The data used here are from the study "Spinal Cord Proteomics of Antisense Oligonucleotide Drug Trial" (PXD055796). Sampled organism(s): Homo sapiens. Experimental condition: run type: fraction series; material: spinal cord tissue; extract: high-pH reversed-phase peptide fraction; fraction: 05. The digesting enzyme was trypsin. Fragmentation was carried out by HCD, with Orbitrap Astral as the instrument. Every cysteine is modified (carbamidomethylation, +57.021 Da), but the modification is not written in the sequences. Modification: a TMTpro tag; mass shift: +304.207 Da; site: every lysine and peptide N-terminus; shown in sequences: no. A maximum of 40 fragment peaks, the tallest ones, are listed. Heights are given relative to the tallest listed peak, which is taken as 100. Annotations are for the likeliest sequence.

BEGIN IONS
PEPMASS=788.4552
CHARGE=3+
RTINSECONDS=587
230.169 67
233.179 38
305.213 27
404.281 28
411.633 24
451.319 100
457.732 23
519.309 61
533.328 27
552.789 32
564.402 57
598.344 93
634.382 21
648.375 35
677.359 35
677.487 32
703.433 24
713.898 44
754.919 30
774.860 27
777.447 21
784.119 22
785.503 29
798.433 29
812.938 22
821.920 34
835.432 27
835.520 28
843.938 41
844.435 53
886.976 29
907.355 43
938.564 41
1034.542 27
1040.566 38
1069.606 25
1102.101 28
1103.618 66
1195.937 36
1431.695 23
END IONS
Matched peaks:
- y1, 451.319
- y2, 564.402
- y3, 677.487
- y5, 938.564
- y6, 1069.606
- b1, 404.281
- b2, 519.309
- b5^2, 598.344
- b9^2, 843.938
- b8-18^2, 754.919
- whole tag, 305.213
- b9^2 13C, 844.435
Top hit: VDKEDVMTCLIK, probability 99%
Modified residues: only the fixed ones; Precursor mass error: +0.7 ppm; Bond coverage: 8 of 11; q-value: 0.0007; From protein: 4'-phosphopantetheine phosphatase (PANK4, Q9NVE7); Species: Homo sapiens; Precursor neutral mass: 2362.344 Da; Order taken from the database: K3-D5, T8-C9